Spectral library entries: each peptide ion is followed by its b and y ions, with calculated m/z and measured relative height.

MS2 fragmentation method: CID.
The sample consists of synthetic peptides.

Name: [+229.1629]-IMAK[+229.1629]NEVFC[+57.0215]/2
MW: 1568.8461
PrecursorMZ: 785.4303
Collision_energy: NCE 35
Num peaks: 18
326.117 2 y2+
343.254 4 b1+
425.185 3 y3+
474.295 3 b2+
508.820 2 b5++
545.332 2 b3+
554.228 3 y4+
573.341 21 b6++
614.307 11 y8++
622.875 25 b7++
668.271 100 y5+
696.410 31 b8++
902.590 1 b4+
1025.529 1 y6+
1096.566 2 y7+
1145.675 1 b6+
1227.606 5 y8+
1244.744 2 b7+

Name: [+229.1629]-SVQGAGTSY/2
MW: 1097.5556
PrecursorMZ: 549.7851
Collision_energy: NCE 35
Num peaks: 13
182.081 15 y1+
269.113 62 y2+
370.161 12 y3+
416.271 50 b2+
427.182 32 y4+
498.219 12 y5+
544.329 15 b3+
601.351 6 b4+
672.388 59 b5+
683.299 12 y7+
729.409 18 b6+
830.457 100 b7+
917.489 29 b8+

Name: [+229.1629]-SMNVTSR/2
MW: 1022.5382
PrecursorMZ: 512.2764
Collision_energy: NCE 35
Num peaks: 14
175.119 57 y1+
231.637 9 y4++
262.151 11 y2+
317.202 17 b1+
354.179 6 y6++
363.199 17 y3+
448.243 80 b2+
462.267 46 y4+
562.286 66 b3+
576.310 17 y5+
661.354 100 b4+
707.350 31 y6+
762.402 74 b5+
849.434 69 b6+

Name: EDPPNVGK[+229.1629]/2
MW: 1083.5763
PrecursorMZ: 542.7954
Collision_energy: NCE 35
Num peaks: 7
372.234 1 y5++
376.276 2 y1+
420.761 100 y6++
433.297 26 y2+
532.366 4 y3+
652.294 6 b6+
743.461 2 y5+

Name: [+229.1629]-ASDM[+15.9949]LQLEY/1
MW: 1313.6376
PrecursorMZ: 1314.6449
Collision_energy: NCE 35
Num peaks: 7
388.239 2 b2+
503.266 41 b3+
650.302 7 b4+
763.386 13 b5+
891.444 41 b6+
1004.528 47 b7+
1133.571 100 b8+

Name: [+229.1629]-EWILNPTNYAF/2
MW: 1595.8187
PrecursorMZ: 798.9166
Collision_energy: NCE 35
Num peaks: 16
359.213 2 b1+
400.187 7 y3+
514.230 10 y4+
545.292 5 b2+
615.277 7 y5+
658.376 17 b3+
712.330 69 y6+
771.460 52 b4+
826.373 24 y7+
885.503 100 b5+
939.457 7 y8+
1052.541 2 y9+
1083.604 7 b7+
1197.646 19 b8+
1238.620 2 y10+
1360.710 5 b9+

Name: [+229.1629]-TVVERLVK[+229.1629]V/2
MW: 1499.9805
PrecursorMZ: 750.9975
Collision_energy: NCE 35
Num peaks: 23
331.218 15 b1+
344.252 1 y4++
407.753 1 b5++
422.303 17 y5++
430.286 14 b2+
464.295 11 b6++
475.344 29 y2+
486.824 1 y6++
513.829 5 b7++
529.355 15 b3+
536.358 4 y7++
574.413 14 y3+
585.892 8 y8++
658.397 37 b4+
687.497 26 y4+
692.458 100 b8++
814.498 14 b5+
843.598 38 y5+
927.582 8 b6+
972.640 10 y6+
1026.651 21 b7+
1071.709 20 y7+
1170.777 16 y8+